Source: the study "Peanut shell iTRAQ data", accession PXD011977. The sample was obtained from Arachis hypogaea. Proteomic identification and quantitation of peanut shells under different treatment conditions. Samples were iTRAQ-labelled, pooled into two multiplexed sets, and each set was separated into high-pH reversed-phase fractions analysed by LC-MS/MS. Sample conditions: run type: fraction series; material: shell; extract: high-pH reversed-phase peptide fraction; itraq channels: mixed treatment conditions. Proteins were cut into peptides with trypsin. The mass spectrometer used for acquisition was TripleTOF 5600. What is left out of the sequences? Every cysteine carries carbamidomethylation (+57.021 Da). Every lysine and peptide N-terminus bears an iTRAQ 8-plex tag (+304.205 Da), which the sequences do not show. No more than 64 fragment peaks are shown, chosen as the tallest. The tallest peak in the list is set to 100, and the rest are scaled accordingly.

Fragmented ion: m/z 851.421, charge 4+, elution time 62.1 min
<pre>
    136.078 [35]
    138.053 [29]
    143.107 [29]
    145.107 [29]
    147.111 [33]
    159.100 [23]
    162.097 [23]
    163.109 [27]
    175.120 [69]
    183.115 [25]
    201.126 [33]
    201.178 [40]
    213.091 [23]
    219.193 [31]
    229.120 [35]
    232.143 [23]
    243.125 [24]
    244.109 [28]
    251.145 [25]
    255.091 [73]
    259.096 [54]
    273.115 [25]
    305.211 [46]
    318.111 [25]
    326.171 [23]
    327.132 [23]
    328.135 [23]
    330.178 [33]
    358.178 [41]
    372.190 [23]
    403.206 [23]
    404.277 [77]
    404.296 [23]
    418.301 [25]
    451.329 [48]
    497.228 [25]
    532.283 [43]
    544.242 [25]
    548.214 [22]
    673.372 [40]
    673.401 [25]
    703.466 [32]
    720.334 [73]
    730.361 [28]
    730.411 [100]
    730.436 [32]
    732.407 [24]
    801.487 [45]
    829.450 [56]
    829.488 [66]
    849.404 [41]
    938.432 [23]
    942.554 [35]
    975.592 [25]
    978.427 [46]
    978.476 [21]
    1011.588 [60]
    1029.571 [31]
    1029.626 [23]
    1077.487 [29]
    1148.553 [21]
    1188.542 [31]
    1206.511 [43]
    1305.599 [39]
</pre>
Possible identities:
* VGPDGVLSIESSSSFETTVEVEEGMEIDR (90%)
Theoretical neutral mass: 3401.6339 Da; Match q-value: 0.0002; Stretches of unproven order: G2-D4, I9-T18, G24-D28
Peak annotations: {"b5": 730.411, "b1": 404.277, "y6": 720.334, "y1": 175.120, "b6": 829.488, "b8-H2O": 1011.588, "y8": 978.427, "intact tag": 305.211, "y10": 1206.511, "b4": 673.372, "y11": 1305.599, "b7": 942.554, "y10-H2O": 1188.542, "b8": 1029.571, "y9": 1077.487, "y2-NH3": 273.115, "EGM internal": 318.111, "GPDG internal": 327.132}